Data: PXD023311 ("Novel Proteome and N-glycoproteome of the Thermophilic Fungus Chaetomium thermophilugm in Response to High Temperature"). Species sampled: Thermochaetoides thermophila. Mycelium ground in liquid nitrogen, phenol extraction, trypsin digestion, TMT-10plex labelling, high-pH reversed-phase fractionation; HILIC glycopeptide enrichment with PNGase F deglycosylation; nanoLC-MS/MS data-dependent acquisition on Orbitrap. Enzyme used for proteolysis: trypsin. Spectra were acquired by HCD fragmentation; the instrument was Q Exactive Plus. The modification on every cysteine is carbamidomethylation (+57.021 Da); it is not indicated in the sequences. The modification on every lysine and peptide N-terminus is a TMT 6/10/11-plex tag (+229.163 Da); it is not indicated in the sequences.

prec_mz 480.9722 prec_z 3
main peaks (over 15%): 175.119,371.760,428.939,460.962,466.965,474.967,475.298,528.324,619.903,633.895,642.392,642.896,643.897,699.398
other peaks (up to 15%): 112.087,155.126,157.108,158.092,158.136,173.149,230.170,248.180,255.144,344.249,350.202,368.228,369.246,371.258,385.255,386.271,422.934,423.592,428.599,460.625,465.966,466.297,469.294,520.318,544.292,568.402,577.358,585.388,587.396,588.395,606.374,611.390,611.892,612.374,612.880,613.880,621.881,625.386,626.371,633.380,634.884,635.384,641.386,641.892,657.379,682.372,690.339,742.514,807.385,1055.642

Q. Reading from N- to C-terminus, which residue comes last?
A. R, arginine.

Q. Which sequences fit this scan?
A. RPTDKPLR
Match confidence: confident
Lower-ranked matches: none close

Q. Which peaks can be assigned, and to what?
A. precursor-NH3+++ at 475.30; y4++ at 371.76; y1 at 175.12; b4 at 699.40; y7++ at 528.32; b7++ at 633.90; precursor-H2O+++ at 474.97; b2-NH3 at 466.30; tag ion at 230.17; b1 at 386.27; b4++ at 350.20; b4-NH3 at 682.37; b5-NH3++ at 520.32; y4 at 742.51; y3 at 385.26; b7-NH3++ at 625.39; y1-H2O at 157.11; R-NH3 immonium at 112.09; b6++ at 577.36; y1-NH3 at 158.09; y7 at 1055.64; y3-NH3 at 368.23; internal-KPL at 568.40

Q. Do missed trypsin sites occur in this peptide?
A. No.

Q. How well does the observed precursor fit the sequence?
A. Compared with the calculated m/z (480.9732), the error amounts to -2.1 ppm.

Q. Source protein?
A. Elongation factor 1-alpha (CTHT_0012210, G0S136, Chaetomium thermophilum), residues 239 to 246.